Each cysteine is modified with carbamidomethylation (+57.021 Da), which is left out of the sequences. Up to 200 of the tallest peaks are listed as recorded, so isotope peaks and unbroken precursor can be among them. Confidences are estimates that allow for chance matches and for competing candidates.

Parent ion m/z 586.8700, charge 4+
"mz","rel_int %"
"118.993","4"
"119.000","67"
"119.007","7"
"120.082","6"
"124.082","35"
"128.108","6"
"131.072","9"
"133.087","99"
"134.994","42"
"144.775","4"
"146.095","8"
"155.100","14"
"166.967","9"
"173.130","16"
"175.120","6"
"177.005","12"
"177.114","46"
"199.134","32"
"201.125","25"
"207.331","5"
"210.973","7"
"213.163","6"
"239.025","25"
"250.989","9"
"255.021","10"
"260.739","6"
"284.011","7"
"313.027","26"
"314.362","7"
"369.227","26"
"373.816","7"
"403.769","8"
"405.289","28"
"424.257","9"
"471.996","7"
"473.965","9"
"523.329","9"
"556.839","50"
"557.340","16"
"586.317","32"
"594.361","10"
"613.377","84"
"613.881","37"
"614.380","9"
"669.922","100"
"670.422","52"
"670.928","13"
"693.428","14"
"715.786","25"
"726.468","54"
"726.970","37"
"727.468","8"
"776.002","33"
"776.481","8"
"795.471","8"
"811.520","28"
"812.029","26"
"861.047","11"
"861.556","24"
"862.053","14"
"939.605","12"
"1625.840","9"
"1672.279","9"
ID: VTPGLGVVAVLLLFLVVREPPR
Certainty: good
Modifications: none | Error: +4.4 ppm | Backbone bonds with an ion: 10 of 21 | Protein's organism: Homo sapiens | Order not shown by the fragments: V1-T2, P3-V7, F14-E19
Identified fragments: [(175.120, "y1 +R"), (369.227, "y3 +PP"), (556.839, "y9 2+"), (613.377, "y10 2+ +L"), (669.922, "y11 2+ +L"), (726.468, "y12 2+ +L"), (776.002, "y13 2+ +V"), (811.520, "y14 2+ +A"), (861.047, "y15 2+ +V"), (201.125, "b2 +VT"), (776.481, "b9-H2O"), (173.130, "a2"), (424.257, "internal PGLGV"), (523.329, "internal PGLGVV"), (120.082, "F immonium"), (557.340, "y9 2+ M+1"), (613.881, "y10 2+ M+1"), (614.380, "y10 2+ M+2"), (670.422, "y11 2+ M+1"), (670.928, "y11 2+ M+2"), (726.970, "y12 2+ M+1"), (727.468, "y12 2+ M+2"), (812.029, "y14 2+ M+1")]

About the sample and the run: The sample derives from Homo sapiens. The digestion used trypsin. The fragments were produced by HCD.